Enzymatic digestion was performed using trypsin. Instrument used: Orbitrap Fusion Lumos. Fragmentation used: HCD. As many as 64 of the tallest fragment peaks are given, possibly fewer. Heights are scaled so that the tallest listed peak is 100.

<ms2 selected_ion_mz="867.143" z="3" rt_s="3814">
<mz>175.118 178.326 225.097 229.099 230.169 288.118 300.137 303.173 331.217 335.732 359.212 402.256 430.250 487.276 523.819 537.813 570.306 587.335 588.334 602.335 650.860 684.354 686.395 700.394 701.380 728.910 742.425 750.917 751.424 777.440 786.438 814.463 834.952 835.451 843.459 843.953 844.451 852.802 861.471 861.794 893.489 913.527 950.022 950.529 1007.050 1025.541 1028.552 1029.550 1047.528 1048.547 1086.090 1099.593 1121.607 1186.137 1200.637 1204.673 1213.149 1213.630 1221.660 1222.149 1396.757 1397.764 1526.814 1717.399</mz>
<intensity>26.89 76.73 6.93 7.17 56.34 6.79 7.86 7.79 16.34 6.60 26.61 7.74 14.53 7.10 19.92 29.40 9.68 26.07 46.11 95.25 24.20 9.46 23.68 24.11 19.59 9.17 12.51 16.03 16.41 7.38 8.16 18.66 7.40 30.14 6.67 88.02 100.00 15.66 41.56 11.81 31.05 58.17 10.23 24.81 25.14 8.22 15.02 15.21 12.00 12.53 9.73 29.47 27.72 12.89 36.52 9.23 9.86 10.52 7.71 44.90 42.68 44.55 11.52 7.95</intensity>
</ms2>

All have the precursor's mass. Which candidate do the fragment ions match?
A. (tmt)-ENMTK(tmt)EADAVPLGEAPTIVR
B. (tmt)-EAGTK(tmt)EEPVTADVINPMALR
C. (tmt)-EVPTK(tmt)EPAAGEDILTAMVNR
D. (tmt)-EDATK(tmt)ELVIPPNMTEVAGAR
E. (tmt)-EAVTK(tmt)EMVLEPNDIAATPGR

B. b and y ions matched: 3 for A, 23 for B, 3 for C, 5 for D and 4 for E.

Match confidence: very strong
Peak identities:
844.451,b12(2+)+i
602.335,b7(2+)
843.953,b12(2+)
913.527,y8
230.169,cleaved tag
1397.764,y13+i
1396.757,y13
861.471,precursor-NH3(3+)
1200.637,y11
893.489,b13(2+)
1099.593,y10
537.813,b6(2+)
175.118,y1
359.212,b1
587.335,y5
1007.050,b15(2+)
650.860,b8(2+)
700.394,b9(2+)
701.380,y6
814.463,y7
751.424,b10(2+)+i
331.217,a1
750.917,b10(2+)
1029.550,y9+i
1028.552,y9
430.250,b2
950.022,b14(2+)
1213.149,b19(2+)
570.306,b4-H2O
684.354,y6-NH3
786.438,b11(2+)
300.137,internal PMA
402.256,a2
834.952,b12-H2O(2+)
777.440,b11-H2O(2+)
229.099,internal PM
487.276,b3
288.118,internal TAD